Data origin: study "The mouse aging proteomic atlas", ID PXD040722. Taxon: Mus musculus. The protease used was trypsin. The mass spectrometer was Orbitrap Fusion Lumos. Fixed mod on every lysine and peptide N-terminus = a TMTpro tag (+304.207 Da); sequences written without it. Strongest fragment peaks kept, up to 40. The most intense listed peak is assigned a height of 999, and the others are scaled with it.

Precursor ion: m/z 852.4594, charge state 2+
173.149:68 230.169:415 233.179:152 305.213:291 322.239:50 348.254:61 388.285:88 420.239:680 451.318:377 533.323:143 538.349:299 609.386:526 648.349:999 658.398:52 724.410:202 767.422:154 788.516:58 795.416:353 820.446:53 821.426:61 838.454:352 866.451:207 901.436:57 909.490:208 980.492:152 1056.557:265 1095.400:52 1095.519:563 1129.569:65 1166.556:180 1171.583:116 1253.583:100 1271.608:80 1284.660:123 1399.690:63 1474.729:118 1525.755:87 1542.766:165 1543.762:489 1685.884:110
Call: DLDFANDASK
Estimated confidence: 0.99
Close rivals: n/a
Modifications: only the fixed ones
Bond coverage: 9 of 9
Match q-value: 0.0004
Taxon: Mus musculus
Identified fragments: y1 451.318, y2 538.349, y3 609.386, y4 724.410, y5 838.454, y6 909.490, y7 1056.557, y8 1171.583, y9 1284.660, b1 420.239, b2 533.323, b3 648.349, b4 795.416, b5 866.451, b6 980.492, b7 1095.519, b8 1166.556, b9 1253.583, y5-H2O 820.446, y5-NH3 821.426, a4 767.422, cleaved tag 305.213